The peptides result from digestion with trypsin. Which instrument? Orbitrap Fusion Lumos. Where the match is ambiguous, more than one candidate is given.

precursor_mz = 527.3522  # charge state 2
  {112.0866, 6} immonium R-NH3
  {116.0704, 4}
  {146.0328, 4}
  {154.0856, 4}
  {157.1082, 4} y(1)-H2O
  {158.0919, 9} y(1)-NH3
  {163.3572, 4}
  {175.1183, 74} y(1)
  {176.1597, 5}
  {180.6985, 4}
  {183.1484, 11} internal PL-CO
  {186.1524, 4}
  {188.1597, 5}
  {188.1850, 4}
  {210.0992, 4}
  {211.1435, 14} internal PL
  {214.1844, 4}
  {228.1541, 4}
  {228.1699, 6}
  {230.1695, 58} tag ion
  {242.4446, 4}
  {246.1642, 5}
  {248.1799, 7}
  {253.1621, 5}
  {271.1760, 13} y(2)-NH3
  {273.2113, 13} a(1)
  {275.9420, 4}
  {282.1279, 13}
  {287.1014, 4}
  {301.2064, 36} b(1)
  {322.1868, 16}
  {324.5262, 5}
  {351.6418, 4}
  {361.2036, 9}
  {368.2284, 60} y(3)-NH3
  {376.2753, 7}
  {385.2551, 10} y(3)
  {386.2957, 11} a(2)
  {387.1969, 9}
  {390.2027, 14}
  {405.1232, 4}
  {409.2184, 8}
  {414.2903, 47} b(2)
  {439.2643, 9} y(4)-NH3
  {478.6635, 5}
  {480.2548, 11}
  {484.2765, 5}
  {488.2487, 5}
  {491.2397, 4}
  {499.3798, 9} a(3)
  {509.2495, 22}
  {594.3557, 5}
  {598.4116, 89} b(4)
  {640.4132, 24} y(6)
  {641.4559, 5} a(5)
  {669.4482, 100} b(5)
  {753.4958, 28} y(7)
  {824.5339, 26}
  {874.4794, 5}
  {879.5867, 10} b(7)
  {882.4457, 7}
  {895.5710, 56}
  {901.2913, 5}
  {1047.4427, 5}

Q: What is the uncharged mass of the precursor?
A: In daltons, 1052.690, from (m/z − 1.00728) × 2.

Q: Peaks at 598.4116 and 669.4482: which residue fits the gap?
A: Here the gap is 71.0366, a match for alanine (A) with its residue mass of 71.0371.

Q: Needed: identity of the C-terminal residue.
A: R, that is, arginine.

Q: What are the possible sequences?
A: [+229.1629]-ALLAAPLR
Certainty: probable, 90%
Runners-up: none close